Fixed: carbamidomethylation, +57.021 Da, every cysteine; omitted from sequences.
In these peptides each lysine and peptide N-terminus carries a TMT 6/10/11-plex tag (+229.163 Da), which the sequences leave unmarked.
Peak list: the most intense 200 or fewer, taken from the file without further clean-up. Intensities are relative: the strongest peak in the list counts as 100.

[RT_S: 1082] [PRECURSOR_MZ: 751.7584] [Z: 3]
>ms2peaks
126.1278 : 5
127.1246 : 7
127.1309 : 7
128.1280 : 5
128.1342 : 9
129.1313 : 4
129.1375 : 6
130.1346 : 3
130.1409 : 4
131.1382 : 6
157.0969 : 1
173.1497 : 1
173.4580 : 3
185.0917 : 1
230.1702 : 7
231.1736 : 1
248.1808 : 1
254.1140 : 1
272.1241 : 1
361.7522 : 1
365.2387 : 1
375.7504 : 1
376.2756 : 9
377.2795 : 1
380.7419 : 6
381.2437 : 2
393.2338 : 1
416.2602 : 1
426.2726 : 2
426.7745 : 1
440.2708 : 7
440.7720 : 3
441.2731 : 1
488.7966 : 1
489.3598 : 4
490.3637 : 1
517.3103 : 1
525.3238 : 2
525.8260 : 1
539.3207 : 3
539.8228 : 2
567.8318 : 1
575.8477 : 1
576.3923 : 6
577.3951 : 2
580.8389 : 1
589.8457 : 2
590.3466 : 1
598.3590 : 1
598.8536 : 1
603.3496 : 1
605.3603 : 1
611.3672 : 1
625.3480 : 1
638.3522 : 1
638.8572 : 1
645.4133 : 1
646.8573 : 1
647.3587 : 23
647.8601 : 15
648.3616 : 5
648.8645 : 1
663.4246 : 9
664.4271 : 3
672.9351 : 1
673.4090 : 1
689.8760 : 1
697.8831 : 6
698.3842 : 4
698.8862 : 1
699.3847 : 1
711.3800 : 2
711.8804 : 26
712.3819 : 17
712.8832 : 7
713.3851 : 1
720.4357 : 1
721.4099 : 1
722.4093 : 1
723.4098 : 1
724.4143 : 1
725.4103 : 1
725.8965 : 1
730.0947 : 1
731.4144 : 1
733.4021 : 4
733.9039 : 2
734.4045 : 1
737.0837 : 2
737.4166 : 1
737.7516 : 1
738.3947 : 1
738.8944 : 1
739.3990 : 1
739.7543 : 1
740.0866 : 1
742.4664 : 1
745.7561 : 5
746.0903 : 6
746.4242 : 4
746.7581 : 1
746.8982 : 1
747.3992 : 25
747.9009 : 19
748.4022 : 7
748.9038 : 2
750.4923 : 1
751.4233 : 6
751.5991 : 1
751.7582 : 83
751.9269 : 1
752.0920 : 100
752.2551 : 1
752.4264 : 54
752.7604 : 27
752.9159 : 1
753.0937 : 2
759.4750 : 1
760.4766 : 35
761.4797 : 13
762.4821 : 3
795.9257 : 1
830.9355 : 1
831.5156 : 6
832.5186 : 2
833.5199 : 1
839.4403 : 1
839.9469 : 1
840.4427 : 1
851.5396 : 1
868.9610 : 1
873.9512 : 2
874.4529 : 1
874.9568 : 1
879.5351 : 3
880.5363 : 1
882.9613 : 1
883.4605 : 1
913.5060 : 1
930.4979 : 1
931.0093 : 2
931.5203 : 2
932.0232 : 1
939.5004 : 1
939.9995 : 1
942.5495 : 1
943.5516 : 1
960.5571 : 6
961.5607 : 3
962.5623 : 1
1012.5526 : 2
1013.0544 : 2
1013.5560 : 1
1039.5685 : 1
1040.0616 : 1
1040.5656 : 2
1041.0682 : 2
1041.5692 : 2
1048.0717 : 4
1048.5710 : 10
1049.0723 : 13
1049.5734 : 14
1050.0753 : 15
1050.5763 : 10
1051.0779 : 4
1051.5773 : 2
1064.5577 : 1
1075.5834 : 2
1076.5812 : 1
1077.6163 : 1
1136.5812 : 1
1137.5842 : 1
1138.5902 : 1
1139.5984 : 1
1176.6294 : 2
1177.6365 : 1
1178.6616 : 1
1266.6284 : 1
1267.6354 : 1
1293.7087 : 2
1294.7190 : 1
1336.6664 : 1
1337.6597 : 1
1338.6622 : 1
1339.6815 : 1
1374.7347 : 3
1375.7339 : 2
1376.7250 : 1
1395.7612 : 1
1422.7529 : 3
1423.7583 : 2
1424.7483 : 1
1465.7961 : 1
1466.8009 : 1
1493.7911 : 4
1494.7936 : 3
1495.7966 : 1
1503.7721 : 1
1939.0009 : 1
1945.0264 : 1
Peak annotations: y1 +K 376.2756, y2 +I 489.3598, y3 +S 576.3923, y4 +S 663.4246, y5 +P 760.4766, y5^2 380.7419, y6 +A 831.5156, y6^2 416.2602, y7 +E 960.5571, y8 +D 1075.5834, y9 +T 1176.6294, y11 +PT 1374.7347, y12 +E 1503.7721, b1 +Y 393.2338, b2^2 +K 375.7504, b3 +E 879.5351, b3^2 440.2708, b4^2 +P 488.7966, b5^2 +T 539.3207, b6^2 +T 589.8457, b7 +D 1293.7087, b7^2 647.3587, b8 +E 1422.7529, b8^2 711.8804, b9 +A 1493.7911, b9^2 747.3992, b10^2 +P 795.9257, b11^2 +S 839.4403, b12^2 +S 882.9613, b13^2 +I 939.5004, y4-18 645.4133, y5-18 742.4664, y7-18 942.5495, b6-18^2 580.8389, b7-18^2 638.3522, b9-18^2 738.3947, b11-17^2 830.9355, b12-18^2 873.9512, b13-18^2 930.4979, a1 365.2387, a3 851.5396, a9 1465.7961, parent-18^3 745.7561, parent^3 751.7582, internal PS-28 157.0969, internal PS 185.0917, internal PSS-18 254.1140, internal PSS 272.1241, tag ion 230.1702, reporter ion 126.1278, reporter ion 127.1246, reporter ion 127.1309, reporter ion 128.1280, reporter ion 128.1342, reporter ion 129.1313, reporter ion 129.1375, reporter ion 130.1346, reporter ion 130.1409, reporter ion 131.1382, tag ion M+1 231.1736, y1 M+1 377.2795, y5^2 M+1 381.2437, b3^2 M+1 440.7720, b3^2 M+2 441.2731, y2 M+1 490.3637, b5^2 M+1 539.8228, y3 M+1 577.3951, b6^2 M+1 590.3466, b7-18^2 M+1 638.8572, b7^2 M+1 647.8601, b7^2 M+2 648.3616, b7^2 M+3 648.8645, y4 M+1 664.4271, b8^2 M+1 712.3819, b8^2 M+2 712.8832, b8^2 M+3 713.3851, b9-18^2 M+1 738.8944, b9-18^2 M+2 739.3990, parent-18^3 M+1 746.0903, parent-18^3 M+2 746.4242, parent-18^3 M+3 746.7581, b9^2 M+1 747.9009, b9^2 M+2 748.4022, b9^2 M+3 748.9038, parent^3 M+1 752.0920, parent^3 M+2 752.4264, parent^3 M+3 752.7604, y5 M+1 761.4797, y5 M+2 762.4821, y6 M+1 832.5186, y6 M+2 833.5199, b11^2 M+1 839.9469, b11^2 M+2 840.4427, b12-18^2 M+1 874.4529, b12-18^2 M+2 874.9568, b3 M+1 880.5363, b12^2 M+1 883.4605, b13^2 M+1 939.9995, y7-18 M+1 943.5516, y7 M+1 961.5607, y7 M+2 962.5623, y8 M+1 1076.5812, y9 M+1 1177.6365, b7 M+1 1294.7190, y11 M+1 1375.7339, b8 M+1 1423.7583, a9 M+1 1466.8009, b9 M+1 1494.7936, b9 M+2 1495.7966
What it could be:
  YKEPTTDEAPSSIK | 99%
Chemical formula: C92[13C]12H168N19[15N]3O32; Calculated mass: 2252.2509 Da; Backbone bonds with an ion: 13 of 13; Species: Homo sapiens

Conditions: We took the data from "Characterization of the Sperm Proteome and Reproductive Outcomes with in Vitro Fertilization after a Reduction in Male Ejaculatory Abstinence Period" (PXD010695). Sampled organism(s): Homo sapiens. Conditions of this sample: material: sperm from semen; clinical group: normal. Digestion: trypsin. Measured on Orbitrap Fusion (HCD).